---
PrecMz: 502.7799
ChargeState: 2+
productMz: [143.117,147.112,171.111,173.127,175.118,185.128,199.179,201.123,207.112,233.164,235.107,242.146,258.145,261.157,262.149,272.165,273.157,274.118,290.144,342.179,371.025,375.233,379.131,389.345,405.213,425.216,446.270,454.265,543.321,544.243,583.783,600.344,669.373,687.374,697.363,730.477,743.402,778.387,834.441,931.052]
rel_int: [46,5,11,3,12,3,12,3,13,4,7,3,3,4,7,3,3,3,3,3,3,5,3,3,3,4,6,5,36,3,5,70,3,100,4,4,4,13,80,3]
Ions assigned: 446.270 (y4), 543.321 (y5 +P), 272.165 (y5++), 600.344 (y6 +G), 834.441 (y8 +FS), 171.111 (b2 +IG), 405.213 (b4 +FS), 687.374 (b7 +GPK), 669.373 (b7-H2O), 143.117 (a2)
Possible peptides:
#1 IGFSGPKLEG, probability 25%
Observed mass: 1003.545 Da

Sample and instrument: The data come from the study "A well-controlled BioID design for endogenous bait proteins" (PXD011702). Sample origin: Homo sapiens. Conditions of this sample: strain: HCT116; material: cells; treatment: doxorubicin and biotin; dose: doxorubicin 1 µM; biotin 50 µM; time: 24 h; medium: McCoy's 5A with dialyzed FBS; extract: streptavidin enrichment of biotinylated proteins. Digestion protease: trypsin. Data acquired on Q Exactive. Processing: isotope clusters collapsed and converted to charge 1; other peaks left as measured.